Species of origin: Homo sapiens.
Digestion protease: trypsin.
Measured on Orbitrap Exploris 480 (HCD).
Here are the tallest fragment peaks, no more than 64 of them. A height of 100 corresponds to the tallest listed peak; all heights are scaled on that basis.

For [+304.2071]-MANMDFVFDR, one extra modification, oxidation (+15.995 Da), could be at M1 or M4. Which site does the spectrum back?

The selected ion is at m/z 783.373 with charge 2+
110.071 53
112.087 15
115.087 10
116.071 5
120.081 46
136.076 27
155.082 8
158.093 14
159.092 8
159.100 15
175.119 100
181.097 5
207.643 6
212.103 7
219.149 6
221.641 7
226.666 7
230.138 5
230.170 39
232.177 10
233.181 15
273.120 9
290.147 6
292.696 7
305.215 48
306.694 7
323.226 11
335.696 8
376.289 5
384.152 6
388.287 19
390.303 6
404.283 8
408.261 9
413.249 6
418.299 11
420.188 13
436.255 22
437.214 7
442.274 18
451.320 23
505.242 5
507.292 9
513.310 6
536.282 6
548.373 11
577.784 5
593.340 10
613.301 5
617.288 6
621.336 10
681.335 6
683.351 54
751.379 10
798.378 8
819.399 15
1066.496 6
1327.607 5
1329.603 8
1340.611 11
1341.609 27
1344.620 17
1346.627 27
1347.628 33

It sits on M4: [+304.2071]-MANM[+15.9949]DFVFDR. The fragment evidence, b1 at 436.255, b2 at 507.292 and b3 at 621.336, agrees with M4 but not with M1.

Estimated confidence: 99%
Marked peaks:
175.119,y1
683.351,y5
305.215,tag ion
120.081,imm(F)
436.255,b1
112.087,imm(R-NH3)
819.399,b5-CH4SO
158.093,y1-NH3
420.188,y3-NH3
751.379,parent-CH4SO²⁺
621.336,b3
593.340,a3
507.292,b2
273.120,y2-NH3
408.261,a1
798.378,y6
437.214,y3
290.147,y2
1066.496,y9-CH4SO
536.282,y4